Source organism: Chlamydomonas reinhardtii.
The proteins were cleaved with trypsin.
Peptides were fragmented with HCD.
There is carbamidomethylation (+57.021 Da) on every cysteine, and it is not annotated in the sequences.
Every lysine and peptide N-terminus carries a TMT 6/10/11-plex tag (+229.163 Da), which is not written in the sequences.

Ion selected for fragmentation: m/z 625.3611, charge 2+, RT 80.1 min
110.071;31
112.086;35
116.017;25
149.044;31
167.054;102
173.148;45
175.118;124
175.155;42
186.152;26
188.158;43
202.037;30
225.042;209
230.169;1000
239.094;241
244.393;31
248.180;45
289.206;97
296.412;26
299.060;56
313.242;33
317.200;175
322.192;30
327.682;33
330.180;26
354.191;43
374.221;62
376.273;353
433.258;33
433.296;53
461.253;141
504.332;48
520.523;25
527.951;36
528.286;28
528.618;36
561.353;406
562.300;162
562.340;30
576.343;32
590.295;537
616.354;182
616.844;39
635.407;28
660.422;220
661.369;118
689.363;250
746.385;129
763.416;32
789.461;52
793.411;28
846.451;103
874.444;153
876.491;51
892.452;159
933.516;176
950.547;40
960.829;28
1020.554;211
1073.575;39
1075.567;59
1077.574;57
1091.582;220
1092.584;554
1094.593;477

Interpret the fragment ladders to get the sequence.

A neutral mass of 1248.708 Da follows from the precursor at m/z 625.3611 with charge 2+.

y ions, from the C-terminus, starting at water plus a proton (19.018):
y1 376.273: +357.255 = K(+229.16)
y2 504.332: +128.059 = Q
y3 561.353: +57.021 = G
y4 660.422: +99.069 = V
y5 789.461: +129.039 = E
y6 876.491: +87.030 = S
y7 933.516: +57.025 = G
Subtracting the last y ion from MH+: 316.20 = S with the terminal +229.16

In the b series, reading runs from the N-terminus and begins at a proton (1.007):
b1 317.200: +316.193 = S with the terminal +229.16
b2 374.221: +57.021 = G
b3 461.253: +87.032 = S
b4 590.295: +129.042 = E
b5 689.363: +99.068 = V
b6 746.385: +57.022 = G
b7 874.444: +128.059 = Q
Final b -> MH+ less water: 357.26 = K(+229.16)

Record: peptide SGSEVGQK, matched; mass 1248.708 Da, calculated.

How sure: almost certain
Ion assignments:
| m/z | ion |
|---|---|
| 230.169 | cleaved tag |
| 289.206 | a1 |
| 317.200 | b1 |
| 374.221 | b2 |
| 376.273 | y1 |
| 433.258 | a3 |
| 461.253 | b3 |
| 504.332 | y2 |
| 561.353 | y3 |
| 562.300 | a4 |
| 590.295 | b4 |
| 616.354 | prec-18^2 |
| 616.844 | prec-17^2 |
| 660.422 | y4 |
| 661.369 | a5 |
| 689.363 | b5 |
| 746.385 | b6 |
| 789.461 | y5 |
| 846.451 | a7 |
| 874.444 | b7 |
| 876.491 | y6 |
| 933.516 | y7 |